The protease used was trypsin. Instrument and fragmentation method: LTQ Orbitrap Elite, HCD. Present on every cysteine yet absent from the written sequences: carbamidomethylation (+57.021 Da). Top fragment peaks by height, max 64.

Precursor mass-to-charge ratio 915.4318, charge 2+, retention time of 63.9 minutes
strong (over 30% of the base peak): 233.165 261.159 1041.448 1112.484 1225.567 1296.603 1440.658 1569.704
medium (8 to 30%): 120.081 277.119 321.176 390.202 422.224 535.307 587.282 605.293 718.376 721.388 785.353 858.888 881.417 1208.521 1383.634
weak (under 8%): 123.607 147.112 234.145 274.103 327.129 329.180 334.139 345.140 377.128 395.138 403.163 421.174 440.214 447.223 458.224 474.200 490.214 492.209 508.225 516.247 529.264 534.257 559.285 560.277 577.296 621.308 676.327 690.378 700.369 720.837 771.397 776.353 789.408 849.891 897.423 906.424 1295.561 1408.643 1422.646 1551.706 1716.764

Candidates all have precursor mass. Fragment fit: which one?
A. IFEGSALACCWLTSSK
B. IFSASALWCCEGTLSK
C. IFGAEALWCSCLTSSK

Chosen: A (IFEGSALACCWLTSSK).

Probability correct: 99%
Peak assignments: 147.112 -> y1, 234.145 -> y2, 321.176 -> y3, 422.224 -> y4, 535.307 -> y5, 721.388 -> y6, 881.417 -> y7, 1041.448 -> y8, 1112.484 -> y9, 1225.567 -> y10, 1296.603 -> y11, 1383.634 -> y12, 1440.658 -> y13, 720.837 -> y13++, 1569.704 -> y14, 785.353 -> y14++, 1716.764 -> y15, 858.888 -> y15++, 261.159 -> b2, 390.202 -> b3, 447.223 -> b4, 534.257 -> b5, 605.293 -> b6, 718.376 -> b7, 789.408 -> b8, 1295.561 -> b11, 1408.643 -> b12, 1422.646 -> y13-H2O, 1551.706 -> y14-H2O, 776.353 -> y14-H2O++, 849.891 -> y15-H2O++, 516.247 -> b5-H2O, 587.282 -> b6-H2O, 700.369 -> b7-H2O, 771.397 -> b8-H2O, 233.165 -> a2, 577.296 -> a6, 690.378 -> a7, 906.424 -> precursor-H2O++, 274.103 -> EGS internal, 277.119 -> FE internal, 329.180 -> GSAL internal, 334.139 -> FEG internal, 345.140 -> EGSA internal, 421.174 -> FEGS internal, 120.081 -> F immonium